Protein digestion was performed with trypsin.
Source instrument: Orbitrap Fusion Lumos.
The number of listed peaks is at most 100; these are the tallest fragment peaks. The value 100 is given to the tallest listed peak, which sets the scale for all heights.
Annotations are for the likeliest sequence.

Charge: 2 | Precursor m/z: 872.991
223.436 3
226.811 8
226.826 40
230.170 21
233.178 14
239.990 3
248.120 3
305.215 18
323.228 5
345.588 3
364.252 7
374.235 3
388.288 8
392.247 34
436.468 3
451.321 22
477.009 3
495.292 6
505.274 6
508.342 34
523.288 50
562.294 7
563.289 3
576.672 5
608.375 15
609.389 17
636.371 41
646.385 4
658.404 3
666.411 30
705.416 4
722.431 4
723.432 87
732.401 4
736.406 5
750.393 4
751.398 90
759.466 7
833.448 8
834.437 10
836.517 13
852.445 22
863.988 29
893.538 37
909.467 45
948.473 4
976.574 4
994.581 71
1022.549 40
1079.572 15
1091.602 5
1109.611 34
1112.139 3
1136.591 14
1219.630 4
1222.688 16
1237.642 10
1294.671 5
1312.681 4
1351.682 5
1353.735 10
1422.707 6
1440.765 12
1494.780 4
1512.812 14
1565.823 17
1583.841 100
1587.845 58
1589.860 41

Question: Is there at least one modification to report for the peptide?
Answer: Yes, the peptide has a TMTpro tag on the N-terminus and a TMTpro tag on K12.

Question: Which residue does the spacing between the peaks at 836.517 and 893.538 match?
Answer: The difference is 57.021, which corresponds to glycine (G), residue mass 57.021.

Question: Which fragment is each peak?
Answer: 751.398 -> b4, 723.432 -> y5, 994.581 -> y8, 523.288 -> b2, 909.467 -> b6, 636.371 -> b3, 1022.549 -> b7, 893.538 -> y7, 392.247 -> b1, 508.342 -> y2, 1109.611 -> y9, 666.411 -> y4, 863.988 -> prec-H2O 2+, 451.321 -> y1, 852.445 -> b5, 305.215 -> cleaved tag, 609.389 -> y3, 1222.688 -> y10, 608.375 -> a3, 1079.572 -> b8, 1136.591 -> b9, 836.517 -> y6, 834.437 -> b5-H2O, 1353.735 -> y11, 1237.642 -> b10, 364.252 -> a1, 495.292 -> a2, 505.274 -> b2-H2O, 1294.671 -> b11, 1091.602 -> y9-H2O, 1219.630 -> b10-H2O, 976.574 -> y8-H2O, 705.416 -> y5-H2O

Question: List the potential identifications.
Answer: [TMTpro]-SMIDTGIGGTGK[TMTpro]
Match confidence: 99%
Also possible: -